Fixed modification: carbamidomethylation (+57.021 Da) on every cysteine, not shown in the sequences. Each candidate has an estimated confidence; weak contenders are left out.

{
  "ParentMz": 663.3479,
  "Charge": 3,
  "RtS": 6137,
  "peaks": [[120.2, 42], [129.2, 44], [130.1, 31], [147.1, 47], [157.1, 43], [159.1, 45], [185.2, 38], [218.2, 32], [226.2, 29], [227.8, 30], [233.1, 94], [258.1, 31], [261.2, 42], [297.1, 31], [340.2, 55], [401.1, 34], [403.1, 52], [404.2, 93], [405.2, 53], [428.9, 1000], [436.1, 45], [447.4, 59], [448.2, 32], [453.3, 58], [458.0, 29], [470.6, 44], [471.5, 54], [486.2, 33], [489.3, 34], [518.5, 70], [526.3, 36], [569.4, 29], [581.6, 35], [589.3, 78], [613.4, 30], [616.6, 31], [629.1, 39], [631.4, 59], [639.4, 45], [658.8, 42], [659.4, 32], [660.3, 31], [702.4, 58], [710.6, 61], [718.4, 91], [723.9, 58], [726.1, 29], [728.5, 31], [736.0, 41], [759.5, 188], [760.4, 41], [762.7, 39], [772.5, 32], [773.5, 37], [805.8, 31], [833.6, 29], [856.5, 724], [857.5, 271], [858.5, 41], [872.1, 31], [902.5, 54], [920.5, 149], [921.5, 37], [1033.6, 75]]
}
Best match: LFWAAESDLVPGANLWAK
Confidence: 99%
Could also be: none in contention
PTMs: none | Precursor error: +0.8 ppm | Share of listed intensity explained: 66% | Bonds covered: 14 of 17 | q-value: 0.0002 | From protein: Sulfate adenylyltransferase subunit 1 (cysN, A9W4X1) | Organism: Methylorubrum extorquens | Neutral mass: 1987.022 Da | Residues whose order the peaks leave open: L1-F2, S7-D8, N14-L15
Peak labels:
428.9	y8(2+)
856.5	y8
857.5	y8 isotope
759.5	y7
920.5	b8
233.1	a2
404.2	y3
718.4	b6
589.3	b5
1033.6	b9
447.4	b3
631.4	y5
702.4	y6
147.1	y1
159.1	immonium W
129.2	y1-18
261.2	b2
120.2	immonium F
760.4	y7 isotope
736.0	y14(2+)
218.2	y2

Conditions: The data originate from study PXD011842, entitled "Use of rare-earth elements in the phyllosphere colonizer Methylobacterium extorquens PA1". Origin (species): Methylorubrum extorquens PA1. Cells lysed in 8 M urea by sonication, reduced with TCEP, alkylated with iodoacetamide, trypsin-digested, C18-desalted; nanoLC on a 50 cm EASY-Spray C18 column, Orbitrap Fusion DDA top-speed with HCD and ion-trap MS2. Digestion: trypsin. The spectra come from Orbitrap Fusion, and fragmentation was by HCD. Expect fragment mass errors of up to 0.5 m/z.